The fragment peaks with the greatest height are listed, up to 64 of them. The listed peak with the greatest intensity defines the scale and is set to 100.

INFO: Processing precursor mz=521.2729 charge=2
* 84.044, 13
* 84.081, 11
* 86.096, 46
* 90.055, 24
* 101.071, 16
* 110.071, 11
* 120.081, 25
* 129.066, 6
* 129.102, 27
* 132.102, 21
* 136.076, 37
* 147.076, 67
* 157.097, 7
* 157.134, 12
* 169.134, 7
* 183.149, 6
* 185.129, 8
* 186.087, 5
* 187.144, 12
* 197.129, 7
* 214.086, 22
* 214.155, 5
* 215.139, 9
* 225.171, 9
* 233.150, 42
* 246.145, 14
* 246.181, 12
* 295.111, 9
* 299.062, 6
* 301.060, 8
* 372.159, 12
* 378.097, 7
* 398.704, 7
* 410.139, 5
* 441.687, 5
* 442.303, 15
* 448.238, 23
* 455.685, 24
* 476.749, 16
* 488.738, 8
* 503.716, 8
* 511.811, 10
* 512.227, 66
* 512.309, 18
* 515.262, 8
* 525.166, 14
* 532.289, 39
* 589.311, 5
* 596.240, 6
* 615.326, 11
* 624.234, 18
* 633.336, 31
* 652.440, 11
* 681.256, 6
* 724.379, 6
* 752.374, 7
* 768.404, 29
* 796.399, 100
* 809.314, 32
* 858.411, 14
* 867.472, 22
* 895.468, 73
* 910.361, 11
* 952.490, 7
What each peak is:
| m/z | ion |
|---|---|
| 90.06 | y1 +A |
| 147.08 | y2 +G |
| 246.15 | y3 +V |
| 532.29 | b4 |
| 633.34 | b5 +T |
| 796.40 | b6 +Y |
| 398.70 | b6^2 |
| 895.47 | b7 +V |
| 448.24 | b7^2 |
| 952.49 | b8 +G |
| 476.75 | b8^2 |
| 129.07 | y2-H2O |
| 515.26 | b4-NH3 |
| 615.33 | b5-H2O |
| 768.40 | a6 |
| 867.47 | a7 |
| 129.10 | internal VG-CO |
| 157.10 | internal VG |
| 86.10 | immonium L/I |
| 120.08 | immonium F |
| 136.08 | immonium Y |
Best hit: RIFDTYVGA (near certain)
Mass error: +2.1 ppm
Bonds covered: 5 of 8
Species: Homo sapiens
Observed mass: 1040.531 Da
Stretches of unproven order: R1-D4
Looks chimeric with: FM(ox)DDVGQTL (2+, m/z 521.23): y1 132.10, y2 233.15, b2 295.11, b3 410.14, b4 525.17, b5 624.23, b6 681.26, b7 809.31, b8 910.36

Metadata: organism=Homo sapiens. Protease treatment was omitted before the peptides were measured. MS instrument: Orbitrap Fusion | fragmentation: HCD.